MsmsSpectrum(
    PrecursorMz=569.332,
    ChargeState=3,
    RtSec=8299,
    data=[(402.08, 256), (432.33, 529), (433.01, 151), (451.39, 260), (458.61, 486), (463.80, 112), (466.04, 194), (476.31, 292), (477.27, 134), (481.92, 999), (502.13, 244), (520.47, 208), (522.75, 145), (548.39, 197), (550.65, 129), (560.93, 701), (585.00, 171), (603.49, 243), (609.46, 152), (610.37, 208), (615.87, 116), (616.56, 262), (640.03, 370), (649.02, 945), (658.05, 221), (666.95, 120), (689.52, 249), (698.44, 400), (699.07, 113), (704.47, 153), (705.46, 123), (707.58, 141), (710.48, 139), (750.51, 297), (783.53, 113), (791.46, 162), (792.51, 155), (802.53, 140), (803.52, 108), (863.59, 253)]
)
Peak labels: y4 (476.31); y6 +DL (704.47); y7 +S (791.46); y11++ (609.46); b4 (689.52); b5 +L (802.53); b6++ +L (458.61); b7++ +S (502.13); b9++ +DL (615.87)
Putative peptide: [TMTpro]-IAEALLSDLPGFR
Conf.: 0.90
Modifications: a TMTpro tag on the N-terminus
Theoretical neutral mass: 1704.9735 Da
Matched intensity: 19%
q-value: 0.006
Organism: Homo sapiens
Observed mass: 1704.974 Da

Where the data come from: The origin of the sample is Homo sapiens. Conditions of this sample: strain: HEK293T; material: cultured cells; extract: AHA-labelled newly synthesized proteins, streptavidin enrichment. The peptides result from digestion with trypsin. Spectra from Orbitrap Fusion Lumos, fragmentation method CID. Fragment masses are of low resolution, good to about 0.5 m/z.